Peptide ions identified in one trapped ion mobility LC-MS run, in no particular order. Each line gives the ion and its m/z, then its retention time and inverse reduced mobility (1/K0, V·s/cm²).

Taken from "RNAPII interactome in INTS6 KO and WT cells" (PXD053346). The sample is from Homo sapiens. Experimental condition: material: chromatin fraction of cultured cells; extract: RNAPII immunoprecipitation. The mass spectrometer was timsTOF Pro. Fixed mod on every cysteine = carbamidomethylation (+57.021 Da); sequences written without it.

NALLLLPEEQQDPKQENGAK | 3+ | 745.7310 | 26.0 min | 0.919
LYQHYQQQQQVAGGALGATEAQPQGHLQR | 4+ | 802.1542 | 17.4 min | 1.009
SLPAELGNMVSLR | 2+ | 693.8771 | 34.0 min | 0.953
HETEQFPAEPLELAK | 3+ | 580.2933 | 25.4 min | 0.872
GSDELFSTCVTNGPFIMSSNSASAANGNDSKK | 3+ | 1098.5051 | 31.2 min | 1.042
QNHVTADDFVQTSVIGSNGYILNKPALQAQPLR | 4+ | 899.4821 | 31.6 min | 1.075
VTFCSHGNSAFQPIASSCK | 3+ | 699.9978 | 20.1 min | 0.852
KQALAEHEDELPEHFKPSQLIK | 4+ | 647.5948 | 21.1 min | 0.888
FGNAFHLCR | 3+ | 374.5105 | 18.8 min | 0.746
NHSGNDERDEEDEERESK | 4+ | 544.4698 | 4.4 min | 0.772
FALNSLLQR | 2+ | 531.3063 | 32.4 min | 0.871
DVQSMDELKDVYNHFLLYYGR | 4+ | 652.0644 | 42.6 min | 0.863
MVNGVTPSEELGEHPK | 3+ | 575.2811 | 16.2 min | 0.835
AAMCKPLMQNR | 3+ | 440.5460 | 11.4 min | 0.746
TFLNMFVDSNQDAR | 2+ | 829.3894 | 35.3 min | 1.034
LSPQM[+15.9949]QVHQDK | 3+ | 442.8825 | 7.2 min | 0.715
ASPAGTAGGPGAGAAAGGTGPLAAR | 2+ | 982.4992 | 17.0 min | 1.069
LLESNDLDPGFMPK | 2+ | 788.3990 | 30.4 min | 1.010
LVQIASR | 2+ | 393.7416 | 13.1 min | 0.747
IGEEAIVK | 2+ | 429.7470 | 14.5 min | 0.746
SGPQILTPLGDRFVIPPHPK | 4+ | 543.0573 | 30.5 min | 0.806
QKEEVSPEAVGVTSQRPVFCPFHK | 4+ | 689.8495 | 22.7 min | 0.909
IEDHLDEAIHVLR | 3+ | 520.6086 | 24.0 min | 0.807
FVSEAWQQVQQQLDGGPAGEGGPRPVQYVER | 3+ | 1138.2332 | 33.6 min | 1.058